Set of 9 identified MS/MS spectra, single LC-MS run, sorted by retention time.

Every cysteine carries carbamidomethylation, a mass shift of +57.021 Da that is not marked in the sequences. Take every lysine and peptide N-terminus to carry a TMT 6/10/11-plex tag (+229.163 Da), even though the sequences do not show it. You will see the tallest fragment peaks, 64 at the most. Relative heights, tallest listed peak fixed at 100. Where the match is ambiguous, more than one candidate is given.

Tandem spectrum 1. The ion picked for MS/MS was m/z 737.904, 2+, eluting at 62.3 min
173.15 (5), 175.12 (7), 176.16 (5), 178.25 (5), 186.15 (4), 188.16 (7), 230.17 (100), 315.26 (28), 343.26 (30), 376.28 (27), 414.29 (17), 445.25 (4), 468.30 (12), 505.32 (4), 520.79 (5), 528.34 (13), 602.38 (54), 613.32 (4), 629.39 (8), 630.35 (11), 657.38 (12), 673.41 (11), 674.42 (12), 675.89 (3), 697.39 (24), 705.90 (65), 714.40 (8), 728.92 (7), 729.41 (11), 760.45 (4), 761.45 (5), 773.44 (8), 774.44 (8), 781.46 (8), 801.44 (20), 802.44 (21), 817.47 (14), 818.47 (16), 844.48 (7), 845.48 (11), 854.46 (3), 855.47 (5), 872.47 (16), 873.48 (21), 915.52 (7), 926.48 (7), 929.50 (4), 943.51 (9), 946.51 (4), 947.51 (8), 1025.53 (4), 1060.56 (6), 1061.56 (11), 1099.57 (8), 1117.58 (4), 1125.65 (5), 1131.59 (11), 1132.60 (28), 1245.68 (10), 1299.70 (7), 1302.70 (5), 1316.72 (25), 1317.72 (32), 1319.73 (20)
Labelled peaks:
ion	m/z
cleaved tag	230.17
y4-64	468.30
b3	630.35
b6	943.51
y7-64	781.46
y1	175.12
b6-17	926.48
b7^2	520.79
y9-64	1025.53
b3-17	613.32
Peptide matches:
* REDLAEPLM[+15.9949]R (highly likely)
From protein: UTP--glucose-1-phosphate uridylyltransferase (Dhaf_4514, B8FWL7)
Position in protein: 275-284
Taxon: Desulfitobacterium hafniense
Observed mass: 1473.793 Da
Order not fixed by the main ion series: R1-D3, L4-E6, L8-M9

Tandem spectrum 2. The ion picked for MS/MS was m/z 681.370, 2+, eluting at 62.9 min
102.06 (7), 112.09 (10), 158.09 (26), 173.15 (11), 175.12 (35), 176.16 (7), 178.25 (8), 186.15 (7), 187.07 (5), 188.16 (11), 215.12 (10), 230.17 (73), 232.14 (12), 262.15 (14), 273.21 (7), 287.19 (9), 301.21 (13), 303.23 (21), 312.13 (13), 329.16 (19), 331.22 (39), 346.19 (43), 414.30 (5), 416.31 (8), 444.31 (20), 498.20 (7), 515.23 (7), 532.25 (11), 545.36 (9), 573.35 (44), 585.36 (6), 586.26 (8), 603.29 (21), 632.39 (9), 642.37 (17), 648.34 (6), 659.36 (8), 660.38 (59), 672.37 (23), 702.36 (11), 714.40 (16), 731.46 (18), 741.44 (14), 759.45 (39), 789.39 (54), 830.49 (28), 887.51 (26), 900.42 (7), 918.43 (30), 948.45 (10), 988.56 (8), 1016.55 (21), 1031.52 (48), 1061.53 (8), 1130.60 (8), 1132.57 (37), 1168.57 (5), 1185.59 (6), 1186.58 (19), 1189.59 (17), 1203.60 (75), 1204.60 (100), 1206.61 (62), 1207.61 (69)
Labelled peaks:
ion	m/z
cleaved tag	230.17
b4	660.38
y8	789.39
y10	1031.52
b3	573.35
y3	346.19
b1	331.22
b5	759.45
y1	175.12
y9	918.43
b6	830.49
y1-17	158.09
b7	887.51
p-18^2	672.37
a1	303.23
y6	603.29
b8	1016.55
b2	444.31
y3-17	329.16
a5	731.46
b4-18	642.37
b5-18	741.44
y2	232.14
y7	702.36
y5	532.25
y2-17	215.12
Imm-R-17	112.09
a3	545.36
a4	632.39
a2	416.31
b9	1130.60
a8	988.56
y6-17	586.26
y5-17	515.23
y9-18	900.42
Imm-E	102.06
GE internal	187.07
Peptide matches:
* TLESVAGENGR (almost certain)
From protein: S-adenosylmethionine:tRNA ribosyltransferase-isomerase (queA, B8FQV3)
Position in protein: 259-269
Taxon: Desulfitobacterium hafniense
Observed mass: 1360.725 Da
Order not fixed by the main ion series: none

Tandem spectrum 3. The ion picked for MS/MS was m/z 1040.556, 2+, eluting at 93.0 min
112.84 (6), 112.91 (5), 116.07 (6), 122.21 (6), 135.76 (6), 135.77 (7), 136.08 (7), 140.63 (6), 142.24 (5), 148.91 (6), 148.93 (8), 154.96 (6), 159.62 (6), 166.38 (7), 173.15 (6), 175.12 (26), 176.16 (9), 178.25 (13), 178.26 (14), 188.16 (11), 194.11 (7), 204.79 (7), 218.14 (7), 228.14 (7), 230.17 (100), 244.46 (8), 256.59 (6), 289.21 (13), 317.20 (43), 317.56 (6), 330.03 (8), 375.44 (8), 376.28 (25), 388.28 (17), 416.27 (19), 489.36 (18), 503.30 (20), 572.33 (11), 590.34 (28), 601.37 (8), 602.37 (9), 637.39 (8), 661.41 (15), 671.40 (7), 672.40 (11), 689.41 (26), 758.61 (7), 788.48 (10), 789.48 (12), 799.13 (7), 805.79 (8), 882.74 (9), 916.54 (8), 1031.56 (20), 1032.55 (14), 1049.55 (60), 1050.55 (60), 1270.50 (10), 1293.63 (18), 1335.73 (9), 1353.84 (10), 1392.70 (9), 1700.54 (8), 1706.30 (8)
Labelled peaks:
ion	m/z
cleaved tag	230.17
y9 iso1	1050.55
y9	1049.55
b1	317.20
b4	590.34
b5	689.41
y1	175.12
b8	1031.56
b3	503.30
b2	416.27
a2	388.28
a5	661.41
a1	289.21
b4-18	572.33
b6	788.48
b7	916.54
b5-18	671.40
Peptide matches:
* SVSSVVQDFGVNEQTVR (almost certain)
Observed mass: 2079.097 Da
Order not fixed by the main ion series: F9-V16

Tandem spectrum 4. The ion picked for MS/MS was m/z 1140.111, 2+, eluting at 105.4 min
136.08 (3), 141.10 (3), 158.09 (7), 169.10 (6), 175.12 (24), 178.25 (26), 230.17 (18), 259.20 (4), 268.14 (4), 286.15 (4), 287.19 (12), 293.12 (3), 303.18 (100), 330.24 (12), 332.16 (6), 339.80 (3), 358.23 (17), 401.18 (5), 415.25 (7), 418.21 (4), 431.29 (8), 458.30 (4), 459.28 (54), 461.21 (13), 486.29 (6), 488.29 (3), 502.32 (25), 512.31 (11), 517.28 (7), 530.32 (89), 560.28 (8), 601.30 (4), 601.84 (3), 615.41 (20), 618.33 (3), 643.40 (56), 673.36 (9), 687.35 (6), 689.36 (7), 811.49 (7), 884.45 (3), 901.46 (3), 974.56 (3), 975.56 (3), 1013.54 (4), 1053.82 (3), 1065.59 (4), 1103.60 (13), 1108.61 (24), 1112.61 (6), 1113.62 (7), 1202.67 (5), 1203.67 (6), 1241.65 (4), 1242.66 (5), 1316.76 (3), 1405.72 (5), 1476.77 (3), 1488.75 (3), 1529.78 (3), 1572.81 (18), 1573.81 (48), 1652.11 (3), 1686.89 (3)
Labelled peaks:
ion	m/z
y3	303.18
b4	530.32
b5	643.40
b3	459.28
a4	502.32
y1	175.12
a5	615.41
cleaved tag	230.17
y15-64	1572.81
b2	358.23
b9	1103.60
PAYE internal	461.21
b1	287.19
a2	330.24
b4-18	512.31
PAYEVL internal	673.36
a3	431.29
PAYEV internal	560.28
y5	517.28
b7	811.49
y11-64 iso1	1113.62
y7	689.36
y1-17	158.09
y11-64	1112.61
PA internal	169.10
PAY internal	332.16
b10 iso1	1203.67
b10	1202.67
y12-64 iso1	1242.66
y4-17	401.18
y4	418.21
a1	259.20
y6-17	601.30
y10-64	1013.54
y3-17	286.15
y12-64	1241.65
y6	618.33
YE internal	293.12
Imm-Y	136.08
PA-28 internal	141.10
b8 iso1	975.56
b8	974.56
Peptide matches:
* GATALPAYEVLQM[+15.9949]ATVDGAR (almost certain)
From protein: 5-methylthioadenosine/S-adenosylhomocysteine deaminase (mtaD, B8FRL9)
Position in protein: 326-345
Taxon: Desulfitobacterium hafniense
Observed mass: 2278.207 Da
Order not fixed by the main ion series: P6-A7, L11-M13, G18-A19

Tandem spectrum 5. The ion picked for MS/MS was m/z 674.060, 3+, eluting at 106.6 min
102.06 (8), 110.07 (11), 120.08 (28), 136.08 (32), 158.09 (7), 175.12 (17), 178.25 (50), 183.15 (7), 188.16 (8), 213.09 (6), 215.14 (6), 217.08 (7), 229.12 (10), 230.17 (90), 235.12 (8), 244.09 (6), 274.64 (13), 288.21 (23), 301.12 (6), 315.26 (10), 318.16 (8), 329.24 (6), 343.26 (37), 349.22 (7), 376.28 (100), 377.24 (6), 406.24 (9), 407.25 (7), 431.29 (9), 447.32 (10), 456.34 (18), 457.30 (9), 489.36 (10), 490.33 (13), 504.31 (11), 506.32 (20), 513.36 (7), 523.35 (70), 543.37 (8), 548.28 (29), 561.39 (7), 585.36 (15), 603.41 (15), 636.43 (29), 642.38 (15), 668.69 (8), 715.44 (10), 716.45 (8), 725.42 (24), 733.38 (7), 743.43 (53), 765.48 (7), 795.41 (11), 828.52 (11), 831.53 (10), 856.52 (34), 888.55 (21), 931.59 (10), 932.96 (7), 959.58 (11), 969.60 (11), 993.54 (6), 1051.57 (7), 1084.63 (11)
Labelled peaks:
ion	m/z
y1	376.28
cleaved tag	230.17
y2	523.35
b5	743.43
b1	343.26
b6	856.52
y3	636.43
Imm-F	120.08
b5-18	725.42
y2-17	506.32
b3	585.36
b4	642.38
a6	828.52
b7	969.60
b8	1084.63
a5	715.44
LD internal	229.12
a1	315.26
b2	457.30
Imm-E	102.06
y7	1051.57
y4	765.48
TL internal	215.14
GNE internal	301.12
NE internal	244.09
Peptide matches:
* LNQGTLLDGNELFK (almost certain)
From protein: ATPase (Dhaf_3692, B8FR21)
Position in protein: 318-331
Taxon: Desulfitobacterium hafniense
Observed mass: 2019.158 Da
Order not fixed by the main ion series: G9-N10

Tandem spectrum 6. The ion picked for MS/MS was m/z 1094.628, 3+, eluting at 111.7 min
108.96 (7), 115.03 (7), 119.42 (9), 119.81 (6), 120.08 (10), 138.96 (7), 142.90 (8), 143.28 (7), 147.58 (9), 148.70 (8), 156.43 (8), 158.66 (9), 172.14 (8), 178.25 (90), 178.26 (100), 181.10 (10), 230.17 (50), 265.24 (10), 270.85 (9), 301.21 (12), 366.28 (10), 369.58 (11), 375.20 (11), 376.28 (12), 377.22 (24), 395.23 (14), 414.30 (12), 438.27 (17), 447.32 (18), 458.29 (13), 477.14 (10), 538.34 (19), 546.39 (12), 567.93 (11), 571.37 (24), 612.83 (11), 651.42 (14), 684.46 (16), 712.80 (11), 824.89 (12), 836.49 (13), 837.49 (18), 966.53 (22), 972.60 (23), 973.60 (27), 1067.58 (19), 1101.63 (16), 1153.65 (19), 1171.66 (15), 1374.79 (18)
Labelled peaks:
ion	m/z
cleaved tag	230.17
y7 iso1	973.60
b3	571.37
y7	972.60
b10-18	1153.65
y11	1374.79
y2	447.32
y6^2	438.27
b4	684.46
b10	1171.66
PPVT internal	395.23
b2	458.29
y3	546.39
y1	376.28
Imm-F	120.08
Peptide matches:
* EVILGQGSSAPPVTITQPTGFPTVEVAK (highly likely)
From protein: 2-alkenal reductase (Dhaf_4915, B8G0H3)
Position in protein: 56-83
Taxon: Desulfitobacterium hafniense
Observed mass: 3280.862 Da
Order not fixed by the main ion series: E1-V2, G5-A10, P11-Q17, P18-F21, T23-E25

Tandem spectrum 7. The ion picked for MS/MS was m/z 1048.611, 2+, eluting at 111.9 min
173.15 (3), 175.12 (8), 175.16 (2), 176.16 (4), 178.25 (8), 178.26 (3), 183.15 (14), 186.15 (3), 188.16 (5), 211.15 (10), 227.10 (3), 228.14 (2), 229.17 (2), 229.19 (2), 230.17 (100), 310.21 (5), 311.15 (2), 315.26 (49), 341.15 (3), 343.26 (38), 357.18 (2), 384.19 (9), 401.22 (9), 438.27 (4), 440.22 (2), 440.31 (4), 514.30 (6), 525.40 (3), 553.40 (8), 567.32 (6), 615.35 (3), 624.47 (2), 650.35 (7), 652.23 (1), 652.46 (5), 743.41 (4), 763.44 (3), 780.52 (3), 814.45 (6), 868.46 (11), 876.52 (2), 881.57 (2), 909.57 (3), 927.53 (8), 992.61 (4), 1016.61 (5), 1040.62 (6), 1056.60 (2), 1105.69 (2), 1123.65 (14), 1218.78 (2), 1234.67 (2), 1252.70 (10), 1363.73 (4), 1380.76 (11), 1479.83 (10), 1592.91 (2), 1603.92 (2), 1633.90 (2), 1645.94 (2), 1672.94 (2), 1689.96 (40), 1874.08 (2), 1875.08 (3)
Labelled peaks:
ion	m/z
cleaved tag	230.17
a1	315.26
y15-64	1689.96
b1	343.26
y10-64	1123.65
y12-64	1380.76
y11-64	1252.70
y13-64	1479.83
y3	401.22
y3-17	384.19
y1	175.12
b3	553.40
y8	927.53
y7	814.45
y9	1040.62
y4	514.30
PIVQE internal	567.32
PIV internal	310.21
b4	652.46
p-64^2	1016.61
y6	743.41
b2	440.31
PIVQ internal	438.27
b7-64	992.61
b5	780.52
b6	909.57
a3	525.40
y5	615.35
y14-64	1592.91
a4	624.47
b8-64	1105.69
VQE internal	357.18
a6	881.57
b7	1056.60
b9-64	1218.78
Peptide matches:
* IPIVQEM[+15.9949]ILAQTLPER (almost certain)
From protein: Pyruvate, phosphate dikinase (Dhaf_4251, B8FUI7)
Position in protein: 570-585
Taxon: Desulfitobacterium hafniense
Observed mass: 2095.207 Da
Order not fixed by the main ion series: P14-E15

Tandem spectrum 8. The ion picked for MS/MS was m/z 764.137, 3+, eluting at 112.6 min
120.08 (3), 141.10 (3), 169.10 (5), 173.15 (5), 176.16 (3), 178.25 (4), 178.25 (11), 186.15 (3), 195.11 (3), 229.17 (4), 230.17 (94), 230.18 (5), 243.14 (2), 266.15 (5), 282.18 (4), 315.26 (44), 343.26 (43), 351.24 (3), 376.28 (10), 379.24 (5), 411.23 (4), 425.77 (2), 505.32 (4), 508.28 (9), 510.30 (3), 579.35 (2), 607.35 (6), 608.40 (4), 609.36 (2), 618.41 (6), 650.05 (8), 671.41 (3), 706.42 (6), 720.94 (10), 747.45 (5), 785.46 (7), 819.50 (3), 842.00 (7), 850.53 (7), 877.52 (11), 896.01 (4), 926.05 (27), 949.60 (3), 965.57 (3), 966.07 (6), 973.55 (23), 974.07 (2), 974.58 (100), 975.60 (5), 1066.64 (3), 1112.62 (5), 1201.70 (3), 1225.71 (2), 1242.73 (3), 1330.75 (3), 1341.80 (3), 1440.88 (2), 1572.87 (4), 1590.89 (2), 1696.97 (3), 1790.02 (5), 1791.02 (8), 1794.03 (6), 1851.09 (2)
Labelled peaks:
ion	m/z
y15^2	974.58
cleaved tag	230.17
a1	315.26
b1	343.26
y14^2	926.05
y6	973.55
y13^2	877.52
y1	376.28
y10^2	720.94
PPALE internal	508.28
y15^3	650.05
y12^2	842.00
y11^2	785.46
b6	850.53
PPALEV internal	607.35
y15-17^2	966.07
y3	618.41
PPA internal	266.15
PA internal	169.10
y7-17	1112.62
y4	747.45
PPAL internal	379.24
b4	608.40
y2	505.32
PALE internal	411.23
PAL internal	282.18
y9	1341.80
y8	1242.73
y9^2	671.41
PALEV internal	510.30
PP internal	195.11
y15-18^2	965.57
b7	949.60
PA-28 internal	141.10
PALEVV internal	609.36
y8-17	1225.71
y10	1440.88
y14	1851.09
LE internal	243.14
Peptide matches:
* IPPALEVVIRPEELEK (almost certain)
From protein: Transcription-repair-coupling factor (mfd, B8FZB7)
Position in protein: 240-255
Taxon: Desulfitobacterium hafniense
Observed mass: 2289.389 Da
Order not fixed by the main ion series: I9-R10, P11-E12

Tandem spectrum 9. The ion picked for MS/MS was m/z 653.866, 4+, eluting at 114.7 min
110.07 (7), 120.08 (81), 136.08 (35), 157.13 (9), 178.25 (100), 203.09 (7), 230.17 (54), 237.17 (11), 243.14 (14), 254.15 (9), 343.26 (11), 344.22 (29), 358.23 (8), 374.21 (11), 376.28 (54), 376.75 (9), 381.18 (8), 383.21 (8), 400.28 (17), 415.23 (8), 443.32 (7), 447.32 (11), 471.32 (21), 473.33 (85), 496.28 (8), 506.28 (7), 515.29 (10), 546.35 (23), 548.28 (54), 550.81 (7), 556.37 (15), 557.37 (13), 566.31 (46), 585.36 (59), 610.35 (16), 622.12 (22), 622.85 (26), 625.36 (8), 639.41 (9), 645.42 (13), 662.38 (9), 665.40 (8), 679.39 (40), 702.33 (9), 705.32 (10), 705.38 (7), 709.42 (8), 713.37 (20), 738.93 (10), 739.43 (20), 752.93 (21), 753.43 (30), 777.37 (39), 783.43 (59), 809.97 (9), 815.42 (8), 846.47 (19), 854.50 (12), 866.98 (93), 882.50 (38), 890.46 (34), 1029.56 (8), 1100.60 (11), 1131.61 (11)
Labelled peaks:
ion	m/z
b12^2	866.98
y2	473.33
Imm-F	120.08
y1	376.28
cleaved tag	230.17
b7^2	566.31
b9^2	679.39
Imm-Y	136.08
b10^2 iso1	753.43
b8^2	622.85
b10^2	752.93
b4-17	739.43
y3-64	556.37
y2^2	237.17
b7	1131.61
b1	358.23
Peptide matches:
* QELRPYDIIFLDIM[+15.9949]M[+15.9949]PK (almost certain)
From protein: Stage 0 sporulation protein A homolog (Dhaf_4540, B8FWP3)
Position in protein: 44-60
Taxon: Desulfitobacterium hafniense
Observed mass: 2611.435 Da
Order not fixed by the main ion series: E2-D7, L11-D12, I13-M15

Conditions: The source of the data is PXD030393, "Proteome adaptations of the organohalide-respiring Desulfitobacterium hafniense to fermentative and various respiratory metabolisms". Organism: Desulfitobacterium hafniense DCB-2. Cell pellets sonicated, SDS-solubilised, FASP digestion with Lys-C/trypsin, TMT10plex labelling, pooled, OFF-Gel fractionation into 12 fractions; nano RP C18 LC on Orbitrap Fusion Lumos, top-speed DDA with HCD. The sample: strain: DCB-2; material: cells; extract: OFF-Gel peptide fraction; fraction: 02. Proteolysis was carried out with trypsin. Mass spectrometer: Orbitrap Fusion Lumos. Fragmentation method: HCD.